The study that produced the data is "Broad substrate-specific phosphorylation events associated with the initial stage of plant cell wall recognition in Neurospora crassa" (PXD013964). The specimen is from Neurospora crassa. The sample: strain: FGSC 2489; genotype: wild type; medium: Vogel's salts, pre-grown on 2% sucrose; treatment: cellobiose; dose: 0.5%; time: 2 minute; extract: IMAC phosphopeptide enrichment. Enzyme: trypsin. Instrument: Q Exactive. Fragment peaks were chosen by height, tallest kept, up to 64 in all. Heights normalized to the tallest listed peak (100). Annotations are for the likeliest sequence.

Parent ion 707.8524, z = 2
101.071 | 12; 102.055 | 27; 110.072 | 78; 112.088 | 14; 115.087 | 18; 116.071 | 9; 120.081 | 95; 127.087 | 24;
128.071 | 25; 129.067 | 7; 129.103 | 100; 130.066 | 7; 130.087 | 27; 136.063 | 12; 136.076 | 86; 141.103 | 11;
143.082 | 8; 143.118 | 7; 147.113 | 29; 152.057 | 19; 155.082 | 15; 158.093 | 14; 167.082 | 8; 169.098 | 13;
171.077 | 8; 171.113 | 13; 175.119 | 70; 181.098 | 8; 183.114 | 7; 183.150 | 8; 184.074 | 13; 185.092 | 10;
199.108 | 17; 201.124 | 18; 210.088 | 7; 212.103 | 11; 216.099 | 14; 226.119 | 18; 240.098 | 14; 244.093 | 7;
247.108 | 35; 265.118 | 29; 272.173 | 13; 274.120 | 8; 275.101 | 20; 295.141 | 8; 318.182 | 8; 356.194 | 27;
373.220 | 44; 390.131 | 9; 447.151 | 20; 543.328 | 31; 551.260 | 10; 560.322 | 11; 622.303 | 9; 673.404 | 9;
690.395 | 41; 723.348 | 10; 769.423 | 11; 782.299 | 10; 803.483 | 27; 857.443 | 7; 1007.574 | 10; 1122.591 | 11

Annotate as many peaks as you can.
a1 (102.055); immonium R-NH3 (112.088); immonium F (120.081); immonium Y (136.076); int(GI-CO) (143.118); y1-NH3 (158.093); int(GI) (171.113); y1 (175.119); int(PT-H2O) (181.098); int(PT) (199.108); a2 (265.118); b2-H2O (275.101); int(GFL) (318.182); y3-NH3 (356.194); y3 (373.220); b3-H2O (390.131); b4-H2O (447.151); y5 (543.328); y6 (690.395); y7 (803.483); y9 (1007.574); y10 (1122.591)

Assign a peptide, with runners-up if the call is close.
- EYDGFLFGIPTR [near certain, 99%]